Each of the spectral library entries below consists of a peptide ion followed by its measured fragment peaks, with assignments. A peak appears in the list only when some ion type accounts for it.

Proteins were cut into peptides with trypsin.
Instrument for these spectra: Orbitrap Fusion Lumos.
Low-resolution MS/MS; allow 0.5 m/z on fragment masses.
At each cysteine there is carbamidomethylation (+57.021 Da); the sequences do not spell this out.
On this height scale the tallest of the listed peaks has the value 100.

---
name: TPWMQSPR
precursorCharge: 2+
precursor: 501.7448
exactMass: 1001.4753
x: [159.08, 171.14, 175.20, 199.21, 272.15, 359.29, 451.27, 487.23, 600.33, 618.26, 619.18, 787.34, 804.26, 805.29, 901.43]
y: [29, 23, 20, 23, 9, 12, 43, 37, 4, 94, 5, 11, 100, 5, 13]
annotation: ["imm(W)", "a2+", "y1+", "b2+", "y2+", "y3+", "y7++", "y4+", "y5-H2O+", "y5+", "y5+ isotope", "y6-NH3+", "y6+", "y6+ isotope", "y7+"]
Confidence: very high, 99%

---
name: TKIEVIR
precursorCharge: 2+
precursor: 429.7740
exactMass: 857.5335
x: [158.02, 175.17, 212.17, 230.19, 270.22, 271.22, 288.25, 325.26, 379.24, 387.29, 420.87, 498.32, 516.29, 629.40, 757.46]
y: [2, 13, 5, 15, 4, 7, 2, 3, 6, 14, 2, 2, 40, 100, 3]
annotation: ["y1-NH3+", "y1+", "b2-H2O+", "b2+", "y2-H2O+", "y2-NH3+", "y2+", "b3-H2O+", "y6++", "y3+", "parent-H2O++", "y4-H2O+", "y4+", "y5+", "y6+"]
Confidence: very high, 99%